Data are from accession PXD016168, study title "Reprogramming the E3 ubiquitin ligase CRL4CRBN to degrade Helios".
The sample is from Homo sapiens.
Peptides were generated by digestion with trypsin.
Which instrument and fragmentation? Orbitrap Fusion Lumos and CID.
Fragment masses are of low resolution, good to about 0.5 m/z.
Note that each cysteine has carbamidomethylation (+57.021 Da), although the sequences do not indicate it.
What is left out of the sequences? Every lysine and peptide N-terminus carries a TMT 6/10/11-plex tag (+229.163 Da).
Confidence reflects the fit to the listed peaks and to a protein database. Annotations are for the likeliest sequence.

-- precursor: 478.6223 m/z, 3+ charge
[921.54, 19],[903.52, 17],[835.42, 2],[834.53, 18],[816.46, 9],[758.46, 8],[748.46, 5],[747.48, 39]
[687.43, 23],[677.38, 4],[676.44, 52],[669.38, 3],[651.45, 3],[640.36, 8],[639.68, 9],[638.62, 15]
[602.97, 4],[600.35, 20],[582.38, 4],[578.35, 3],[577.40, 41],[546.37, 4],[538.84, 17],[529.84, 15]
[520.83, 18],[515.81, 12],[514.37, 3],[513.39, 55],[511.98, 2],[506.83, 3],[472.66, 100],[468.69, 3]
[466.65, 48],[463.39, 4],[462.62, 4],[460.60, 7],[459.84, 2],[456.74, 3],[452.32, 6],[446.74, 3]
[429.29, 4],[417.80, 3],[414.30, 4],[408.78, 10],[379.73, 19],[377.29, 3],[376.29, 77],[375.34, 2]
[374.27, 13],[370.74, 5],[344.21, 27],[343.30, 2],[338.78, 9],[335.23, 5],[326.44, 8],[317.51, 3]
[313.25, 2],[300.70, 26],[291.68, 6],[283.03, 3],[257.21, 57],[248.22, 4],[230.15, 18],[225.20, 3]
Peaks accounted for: y4 3+ (230.15), y2 2+ (257.21), y3 2+ (300.70), b4 2+ (338.78), b1 (343.30), y4 2+ (344.21), b5 2+ (374.27), y1 (376.29), y1 iso1 (377.29), y5 2+ (379.73), b6-H2O 2+ (408.78), b2 (414.30), b6 2+ (417.80), y6 2+ (429.29), parent-H2O 3+ (472.66), y2 (513.39), y2 iso1 (514.37), b8-H2O 2+ (520.83), b8 2+ (529.84), y8 2+ (546.37), b3 (577.40), b3 iso1 (578.35), y3-H2O (582.38), y3 (600.35), y4-H2O (669.38), b4 (676.44), b4 iso1 (677.38), y4 (687.43), b5 (747.48), b5 iso1 (748.46), y5 (758.46), b6-H2O (816.46), b6 (834.53), b6 iso1 (835.42), b7-H2O (903.52), b7 (921.54)
Candidate: LAYVASSHK [99%]
Modifications: only the fixed ones | Intensity explained: 79% | Cleavages seen: 8 of 8 | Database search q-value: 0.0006 | Taxon: Homo sapiens | Neutral mass: 1432.845 Da | Specificity: one end was not made by the enzyme